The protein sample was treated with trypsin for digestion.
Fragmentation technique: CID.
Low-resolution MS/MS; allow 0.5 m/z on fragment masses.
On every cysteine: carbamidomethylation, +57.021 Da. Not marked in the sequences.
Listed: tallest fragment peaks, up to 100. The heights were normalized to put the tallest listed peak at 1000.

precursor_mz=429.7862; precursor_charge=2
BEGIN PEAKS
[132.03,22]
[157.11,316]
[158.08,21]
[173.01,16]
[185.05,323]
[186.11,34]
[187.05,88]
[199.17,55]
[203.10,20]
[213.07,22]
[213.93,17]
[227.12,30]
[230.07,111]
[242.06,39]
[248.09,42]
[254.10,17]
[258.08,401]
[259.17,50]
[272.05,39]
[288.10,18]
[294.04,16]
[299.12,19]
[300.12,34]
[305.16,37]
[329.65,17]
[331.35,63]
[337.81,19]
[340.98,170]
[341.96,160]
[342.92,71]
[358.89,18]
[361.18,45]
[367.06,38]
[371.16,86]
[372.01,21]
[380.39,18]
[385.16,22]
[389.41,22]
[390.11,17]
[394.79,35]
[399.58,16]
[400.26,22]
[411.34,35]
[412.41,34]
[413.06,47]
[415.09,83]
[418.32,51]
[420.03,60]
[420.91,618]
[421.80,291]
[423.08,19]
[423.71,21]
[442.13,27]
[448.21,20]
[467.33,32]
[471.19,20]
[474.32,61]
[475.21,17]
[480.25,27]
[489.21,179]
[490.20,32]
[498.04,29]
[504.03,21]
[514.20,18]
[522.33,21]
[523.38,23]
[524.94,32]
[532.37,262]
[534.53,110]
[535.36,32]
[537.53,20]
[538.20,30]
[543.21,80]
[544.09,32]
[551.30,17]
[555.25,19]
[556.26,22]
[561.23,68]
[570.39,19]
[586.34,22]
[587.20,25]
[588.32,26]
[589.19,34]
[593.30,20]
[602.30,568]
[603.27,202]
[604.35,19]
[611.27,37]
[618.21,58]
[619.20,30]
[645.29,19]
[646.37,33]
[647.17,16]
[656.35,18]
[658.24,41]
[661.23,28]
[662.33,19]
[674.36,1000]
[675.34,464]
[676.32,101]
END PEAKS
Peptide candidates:
1. AISILLTK, highly likely, 90%
PTMs: none
Molecular formula: C40H75N9O11
Matched intensity: 39%
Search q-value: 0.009
Order not shown by the fragments: A1-I2, T7-K8
Assigned peaks: 157.11 -> a2, 185.05 -> b2, 230.07 -> y2-H2O, 248.09 -> y2, 272.05 -> b3, 361.18 -> y3, 385.16 -> b4, 420.91 -> parent-H2O++, 474.32 -> y4, 475.21 -> y4 isotope, 480.25 -> b5-H2O, 593.30 -> b6-H2O, 611.27 -> b6, 674.36 -> y6, 675.34 -> y6 isotope